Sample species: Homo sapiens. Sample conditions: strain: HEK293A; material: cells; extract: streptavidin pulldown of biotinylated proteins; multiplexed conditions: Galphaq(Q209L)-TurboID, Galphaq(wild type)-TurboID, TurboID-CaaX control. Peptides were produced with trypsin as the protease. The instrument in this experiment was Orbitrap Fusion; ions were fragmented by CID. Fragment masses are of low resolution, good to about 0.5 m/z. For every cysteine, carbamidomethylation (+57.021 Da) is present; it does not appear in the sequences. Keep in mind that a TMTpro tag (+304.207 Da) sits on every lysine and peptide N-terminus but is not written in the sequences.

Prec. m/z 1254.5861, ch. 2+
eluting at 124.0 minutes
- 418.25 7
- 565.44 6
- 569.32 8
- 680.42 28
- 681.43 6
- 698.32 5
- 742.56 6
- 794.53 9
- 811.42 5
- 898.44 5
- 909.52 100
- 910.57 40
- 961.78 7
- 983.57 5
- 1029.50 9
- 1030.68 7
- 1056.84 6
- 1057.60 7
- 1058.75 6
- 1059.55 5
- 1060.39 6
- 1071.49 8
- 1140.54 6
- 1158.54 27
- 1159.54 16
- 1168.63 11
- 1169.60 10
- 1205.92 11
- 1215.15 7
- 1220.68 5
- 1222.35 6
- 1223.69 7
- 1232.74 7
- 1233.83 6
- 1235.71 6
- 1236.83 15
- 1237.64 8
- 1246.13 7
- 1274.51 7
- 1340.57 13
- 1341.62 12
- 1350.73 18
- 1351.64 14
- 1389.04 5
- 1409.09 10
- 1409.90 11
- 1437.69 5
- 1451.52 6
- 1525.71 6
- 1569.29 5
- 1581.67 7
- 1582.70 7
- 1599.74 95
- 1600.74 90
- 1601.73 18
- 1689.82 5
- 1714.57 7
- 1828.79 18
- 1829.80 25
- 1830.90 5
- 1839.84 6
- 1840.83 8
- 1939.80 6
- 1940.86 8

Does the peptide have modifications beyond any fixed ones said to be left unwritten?
Modifications to report: none.

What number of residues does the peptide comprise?
Number of residues: 19.

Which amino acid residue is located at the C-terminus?
Arginine, R.

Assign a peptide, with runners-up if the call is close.
IFDNDPTQDEMSLEGSSYR
P(correct): 0.99
Could also be: none

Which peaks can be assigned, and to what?
418.25 [b1], 565.44 [b2], 569.32 [y5], 680.42 [b3], 681.43 [b3 iso1], 698.32 [y6], 794.53 [b4], 811.42 [y7], 898.44 [y8], 909.52 [b5], 910.57 [b5 iso1], 1029.50 [y9], 1140.54 [y10-H2O], 1158.54 [y10], 1159.54 [y10 iso1], 1235.71 [b8], 1350.73 [b9], 1351.64 [b9 iso1], 1581.67 [y14-H2O], 1599.74 [y14], 1600.74 [y14 iso1], 1828.79 [y16], 1829.80 [y16 iso1], 1939.80 [b14], 1940.86 [b14 iso1]